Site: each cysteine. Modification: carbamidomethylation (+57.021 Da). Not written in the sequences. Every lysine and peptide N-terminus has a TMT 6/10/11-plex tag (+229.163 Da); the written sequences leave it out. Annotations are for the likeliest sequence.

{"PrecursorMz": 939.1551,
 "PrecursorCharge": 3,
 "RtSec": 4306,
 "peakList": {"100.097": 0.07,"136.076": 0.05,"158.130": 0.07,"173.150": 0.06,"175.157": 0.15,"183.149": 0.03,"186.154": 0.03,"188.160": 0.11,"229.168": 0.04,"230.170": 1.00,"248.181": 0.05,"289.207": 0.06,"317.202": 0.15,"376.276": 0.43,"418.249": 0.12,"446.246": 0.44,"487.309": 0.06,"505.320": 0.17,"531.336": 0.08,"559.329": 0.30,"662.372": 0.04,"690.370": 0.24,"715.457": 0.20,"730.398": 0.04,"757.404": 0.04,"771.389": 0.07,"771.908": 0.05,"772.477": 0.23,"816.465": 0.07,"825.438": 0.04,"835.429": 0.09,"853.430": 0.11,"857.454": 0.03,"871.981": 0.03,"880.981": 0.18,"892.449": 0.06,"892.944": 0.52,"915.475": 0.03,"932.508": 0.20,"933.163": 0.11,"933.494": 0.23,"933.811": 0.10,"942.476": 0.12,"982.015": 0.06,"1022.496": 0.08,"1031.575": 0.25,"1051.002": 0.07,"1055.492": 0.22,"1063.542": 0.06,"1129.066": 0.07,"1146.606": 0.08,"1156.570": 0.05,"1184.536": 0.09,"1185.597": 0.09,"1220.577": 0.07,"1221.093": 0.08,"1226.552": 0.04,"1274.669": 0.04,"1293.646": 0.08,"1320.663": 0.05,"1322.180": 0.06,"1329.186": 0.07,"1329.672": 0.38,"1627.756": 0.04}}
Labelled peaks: {"376.276": "y1", "505.320": "y2", "715.457": "y4", "772.477": "y5", "932.508": "y6", "1031.575": "y7", "1146.606": "y8", "1274.669": "y9", "816.465": "y10^2", "880.981": "y11^2", "982.015": "y13^2", "1063.542": "y14^2", "1129.066": "y15^2", "317.202": "b1", "446.246": "b2", "559.329": "b3", "690.370": "b4", "853.430": "b5", "1055.492": "b7", "1184.536": "b8", "835.429": "b10^2", "892.944": "b11^2", "942.476": "b12^2", "1022.496": "b13^2", "1051.002": "b14^2", "487.309": "y2-H2O", "915.475": "y6-NH3", "871.981": "y11-H2O^2", "289.207": "a1", "418.249": "a2", "531.336": "a3", "662.372": "a4", "825.438": "a5", "730.398": "internal DEKQ", "136.076": "Imm-Y", "230.170": "intact tag"}
Potential peptides:
1. SEIMYSDEKQDVCGPLEK (prob. 0.99)
Modifications: only the fixed ones
Mass error: +1.7 ppm
Share of listed intensity explained: 72%

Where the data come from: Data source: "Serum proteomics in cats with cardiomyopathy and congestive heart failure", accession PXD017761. Biological source: Felis catus. Enzyme used for proteolysis: trypsin. MS used: Q Exactive.